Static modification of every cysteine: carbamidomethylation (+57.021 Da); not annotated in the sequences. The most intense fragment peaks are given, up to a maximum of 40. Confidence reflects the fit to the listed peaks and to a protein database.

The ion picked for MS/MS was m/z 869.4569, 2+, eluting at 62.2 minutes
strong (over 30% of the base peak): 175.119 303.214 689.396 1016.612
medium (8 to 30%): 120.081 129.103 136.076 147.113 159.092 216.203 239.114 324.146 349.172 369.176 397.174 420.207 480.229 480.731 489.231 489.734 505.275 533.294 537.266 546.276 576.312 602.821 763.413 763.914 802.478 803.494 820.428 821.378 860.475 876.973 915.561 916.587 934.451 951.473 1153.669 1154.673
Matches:
  SAAFAKILDPAYQVDK via the M+1 peak (confidence 30%)
  SAAFAKILDPAYQ[+0.9840]VDK (confidence 15%)
The extra dalton could be deamidation or an isotope peak.
Precursor neutral mass: 1736.899 Da (M+1 peak)
Interpreted peaks (best match):
- 120.081: imm F
- 129.103: y1-H2O
- 136.076: imm Y
- 147.113: y1
- 576.312: b6
- 689.396: b7
- 802.478: b8
- 820.428: y7

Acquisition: The sample was obtained from Mus musculus. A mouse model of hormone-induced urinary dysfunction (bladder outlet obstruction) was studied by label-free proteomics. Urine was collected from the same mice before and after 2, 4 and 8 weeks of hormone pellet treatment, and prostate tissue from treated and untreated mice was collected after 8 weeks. Recorded for this sample: material: urine; treatment: untreated (before hormone pellet); time: 0 weeks. Proteins were subjected to digestion with trypsin. Instrument: Q Exactive, HCD.